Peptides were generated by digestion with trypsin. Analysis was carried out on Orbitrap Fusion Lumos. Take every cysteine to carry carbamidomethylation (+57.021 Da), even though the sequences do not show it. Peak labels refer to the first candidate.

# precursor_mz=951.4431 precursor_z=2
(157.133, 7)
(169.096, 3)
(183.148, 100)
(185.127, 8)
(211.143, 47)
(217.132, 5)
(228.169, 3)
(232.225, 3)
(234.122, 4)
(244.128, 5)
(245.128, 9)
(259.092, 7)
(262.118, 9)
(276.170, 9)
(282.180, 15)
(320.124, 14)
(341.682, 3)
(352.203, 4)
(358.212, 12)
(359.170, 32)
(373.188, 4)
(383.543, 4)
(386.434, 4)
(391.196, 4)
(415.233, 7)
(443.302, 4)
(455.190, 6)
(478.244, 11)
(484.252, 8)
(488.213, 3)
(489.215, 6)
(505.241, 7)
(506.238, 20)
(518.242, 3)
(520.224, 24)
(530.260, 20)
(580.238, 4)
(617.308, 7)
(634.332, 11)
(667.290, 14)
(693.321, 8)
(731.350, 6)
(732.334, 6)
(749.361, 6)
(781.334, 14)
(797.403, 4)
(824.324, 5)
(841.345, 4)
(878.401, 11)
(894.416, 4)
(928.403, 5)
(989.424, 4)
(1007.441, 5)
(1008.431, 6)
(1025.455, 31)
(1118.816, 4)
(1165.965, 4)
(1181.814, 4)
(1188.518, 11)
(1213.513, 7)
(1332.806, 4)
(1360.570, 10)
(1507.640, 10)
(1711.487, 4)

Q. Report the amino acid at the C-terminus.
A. Glutamate (E)

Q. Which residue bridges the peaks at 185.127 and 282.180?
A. The match is proline (P): gap 97.053, residue mass 97.053.

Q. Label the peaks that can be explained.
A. 157.13 a2+, 185.13 b2+, 259.09 y2-H2O+, 282.18 b3+, 320.12 FGD internal, 358.21 PIF internal, 359.17 PFN internal, 391.20 FKD internal, 415.23 PIFG internal, 505.24 NFKD internal, 506.24 PFNF internal, 520.22 y4+, 530.26 PIFGD internal, 634.33 PFNFK internal, 667.29 y5+, 693.32 PIFGDY internal, 749.36 PFNFKD internal, 781.33 y6+, 928.40 y7+, 1007.44 y8-H2O+, 1008.43 y8-NH3+, 1025.46 y8+, 1188.52 y9+, 1360.57 y11+, 1507.64 y12+

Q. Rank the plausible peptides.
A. LAPIFGDYPFNFKDEE
Reliability: 99%

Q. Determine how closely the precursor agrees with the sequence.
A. -8.8 ppm, based on a calculated m/z of 951.4514.

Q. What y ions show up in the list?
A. y4, y5, y6, y7, y8, y9, y11 and y12.